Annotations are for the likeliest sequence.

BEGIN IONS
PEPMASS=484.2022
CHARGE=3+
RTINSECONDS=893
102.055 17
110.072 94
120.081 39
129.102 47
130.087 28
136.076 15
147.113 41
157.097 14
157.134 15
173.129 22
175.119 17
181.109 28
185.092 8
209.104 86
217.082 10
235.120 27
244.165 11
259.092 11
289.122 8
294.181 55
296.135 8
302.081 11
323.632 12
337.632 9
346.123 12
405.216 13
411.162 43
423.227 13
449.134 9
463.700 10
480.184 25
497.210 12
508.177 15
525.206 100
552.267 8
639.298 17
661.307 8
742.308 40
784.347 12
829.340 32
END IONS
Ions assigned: 525.206 = b5; 110.072 = imm H; 209.104 = b2; 294.181 = y2; 129.102 = y1-H2O; 411.162 = b4; 147.113 = y1; 742.308 = y6; 120.081 = imm F; 829.340 = y7; 130.087 = y1-NH3; 181.109 = a2; 639.298 = y5; 102.055 = imm E; 508.177 = b5-NH3; 157.097 = internal PS-CO; 405.216 = y3-H2O; 423.227 = y3; 497.210 = a5; 346.123 = internal SEE; 259.092 = internal EE; 217.082 = internal SE; 463.700 = y8++; 449.134 = internal CSEE; 185.092 = internal PS; 296.135 = b3; 552.267 = y4
Sequences that fit:
1. HASDNPSCSEEFK (prob. 0.99)
Calculated mass: 1449.5831 Da; Precursor error: +1.2 ppm; Share of listed intensity explained: 81%; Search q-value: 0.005; Precursor neutral mass: 1449.585 Da

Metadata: Cleavage enzyme: trypsin. Note that fragmentation was by HCD.